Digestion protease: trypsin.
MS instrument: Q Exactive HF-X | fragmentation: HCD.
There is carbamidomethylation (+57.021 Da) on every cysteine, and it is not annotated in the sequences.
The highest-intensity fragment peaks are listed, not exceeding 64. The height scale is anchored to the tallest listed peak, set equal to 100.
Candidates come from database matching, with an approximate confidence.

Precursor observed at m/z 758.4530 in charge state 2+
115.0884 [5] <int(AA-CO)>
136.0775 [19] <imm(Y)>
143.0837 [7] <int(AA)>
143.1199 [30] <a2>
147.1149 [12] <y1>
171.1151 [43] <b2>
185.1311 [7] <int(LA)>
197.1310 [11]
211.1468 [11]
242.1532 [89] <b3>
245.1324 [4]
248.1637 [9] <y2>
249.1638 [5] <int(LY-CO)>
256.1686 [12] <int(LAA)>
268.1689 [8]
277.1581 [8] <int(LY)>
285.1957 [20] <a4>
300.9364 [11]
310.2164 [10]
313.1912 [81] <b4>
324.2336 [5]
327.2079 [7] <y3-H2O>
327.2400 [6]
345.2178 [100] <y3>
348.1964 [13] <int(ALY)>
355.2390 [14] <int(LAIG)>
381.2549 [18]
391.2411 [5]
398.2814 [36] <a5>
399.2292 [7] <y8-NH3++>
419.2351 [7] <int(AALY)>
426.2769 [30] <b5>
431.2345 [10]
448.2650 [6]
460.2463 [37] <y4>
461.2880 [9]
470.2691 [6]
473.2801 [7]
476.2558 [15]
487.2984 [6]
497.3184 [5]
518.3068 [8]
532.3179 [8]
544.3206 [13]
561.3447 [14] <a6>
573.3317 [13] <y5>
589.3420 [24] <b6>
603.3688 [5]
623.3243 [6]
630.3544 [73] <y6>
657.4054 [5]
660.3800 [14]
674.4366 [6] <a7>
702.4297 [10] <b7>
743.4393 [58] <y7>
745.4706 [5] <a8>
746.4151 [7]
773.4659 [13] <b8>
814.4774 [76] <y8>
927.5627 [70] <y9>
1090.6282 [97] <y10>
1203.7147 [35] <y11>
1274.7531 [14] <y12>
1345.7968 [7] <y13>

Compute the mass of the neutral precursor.
Result 1514.891 Da; calc: (m/z − 1.00728) × 2.

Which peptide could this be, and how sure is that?
GLAALYLAIGLDPTK 99%

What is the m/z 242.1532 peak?
The ion b3 gives the peak at m/z 242.1532; it corresponds to the first 3 residues (GLA), charge 1+.

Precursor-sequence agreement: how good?
The calculated value is m/z 758.4427, and the resulting error is +13.6 ppm.

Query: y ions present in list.
y1, y2, y3, y4, y5, y6, y7, y8, y9, y10, y11, y12 and y13.

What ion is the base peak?
Assignment for m/z 345.2178: y3, i.e. the last 3 residues (PTK), charge 1+.